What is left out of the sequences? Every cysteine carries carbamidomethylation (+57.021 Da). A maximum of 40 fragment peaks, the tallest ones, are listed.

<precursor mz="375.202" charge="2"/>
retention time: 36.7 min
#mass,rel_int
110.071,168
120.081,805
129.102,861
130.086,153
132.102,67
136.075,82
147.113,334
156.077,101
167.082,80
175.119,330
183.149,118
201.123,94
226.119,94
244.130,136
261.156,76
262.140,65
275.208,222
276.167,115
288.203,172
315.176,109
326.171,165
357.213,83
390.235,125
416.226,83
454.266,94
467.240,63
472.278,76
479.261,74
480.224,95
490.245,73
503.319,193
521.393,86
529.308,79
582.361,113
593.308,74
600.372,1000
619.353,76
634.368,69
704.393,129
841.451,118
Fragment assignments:
129.10 → a2
175.12 → y1
357.21 → b4
416.23 → y4-CH4SO
480.22 → y4
529.31 → y5-CH4SO
593.31 → y5
ID: GVISM(+15.99)AR - 0.98
Mods: oxidation on M5
Elemental formula: C30H56N10O10S
Share of listed intensity explained: 23%
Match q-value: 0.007
Measured neutral mass: 748.389 Da
Order not shown by the fragments: G1-V2, M5-A6

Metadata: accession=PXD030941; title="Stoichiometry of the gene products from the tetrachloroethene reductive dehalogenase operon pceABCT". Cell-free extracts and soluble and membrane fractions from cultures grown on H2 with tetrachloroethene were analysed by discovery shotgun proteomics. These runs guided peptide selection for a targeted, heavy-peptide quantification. Sonication lysis, ultracentrifugation into soluble and membrane fractions, RapiGest, reduction/alkylation, Trypsin/LysC digestion, C18 stage tip; nanoLC C18 150 min gradient on Orbitrap Exploris 480, DDA top10 HCD. The protease here was trypsin. Instrument | Orbitrap Exploris 480.